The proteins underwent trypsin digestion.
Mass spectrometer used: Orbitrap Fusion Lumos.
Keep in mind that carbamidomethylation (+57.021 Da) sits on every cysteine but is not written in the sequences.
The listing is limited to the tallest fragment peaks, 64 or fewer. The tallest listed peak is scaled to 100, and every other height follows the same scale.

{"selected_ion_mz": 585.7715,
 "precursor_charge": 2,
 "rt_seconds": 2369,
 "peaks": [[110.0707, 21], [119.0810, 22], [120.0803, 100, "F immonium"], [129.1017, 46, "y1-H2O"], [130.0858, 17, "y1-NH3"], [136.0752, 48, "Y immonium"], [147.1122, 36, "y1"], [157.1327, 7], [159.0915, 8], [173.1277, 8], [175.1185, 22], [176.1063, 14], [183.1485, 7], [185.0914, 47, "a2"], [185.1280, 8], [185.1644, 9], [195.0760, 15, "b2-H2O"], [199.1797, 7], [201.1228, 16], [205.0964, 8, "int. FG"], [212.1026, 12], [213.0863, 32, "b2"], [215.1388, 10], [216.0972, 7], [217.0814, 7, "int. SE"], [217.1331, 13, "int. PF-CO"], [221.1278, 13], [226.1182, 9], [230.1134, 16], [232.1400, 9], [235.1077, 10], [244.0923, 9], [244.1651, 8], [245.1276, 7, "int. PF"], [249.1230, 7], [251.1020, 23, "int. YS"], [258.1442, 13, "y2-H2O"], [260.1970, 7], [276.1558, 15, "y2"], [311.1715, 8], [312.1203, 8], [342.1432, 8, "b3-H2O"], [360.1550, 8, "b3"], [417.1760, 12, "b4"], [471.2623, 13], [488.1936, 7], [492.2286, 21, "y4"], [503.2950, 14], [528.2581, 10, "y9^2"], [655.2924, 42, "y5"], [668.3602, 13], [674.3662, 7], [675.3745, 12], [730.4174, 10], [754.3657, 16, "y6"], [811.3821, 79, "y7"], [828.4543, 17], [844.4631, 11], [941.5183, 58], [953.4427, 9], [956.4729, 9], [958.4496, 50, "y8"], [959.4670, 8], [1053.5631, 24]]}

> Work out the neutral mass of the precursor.
Subtract 1.00728 from the m/z and multiply the result by 2: 1169.528 Da.

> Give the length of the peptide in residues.
Residues: 10.

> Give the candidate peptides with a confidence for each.
DPFGVYSEEK
Match confidence: 0.99

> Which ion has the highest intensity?
The peak at m/z 120.0803 is F immonium: the immonium ion of phenylalanine.

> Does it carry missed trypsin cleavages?
No missed cleavages.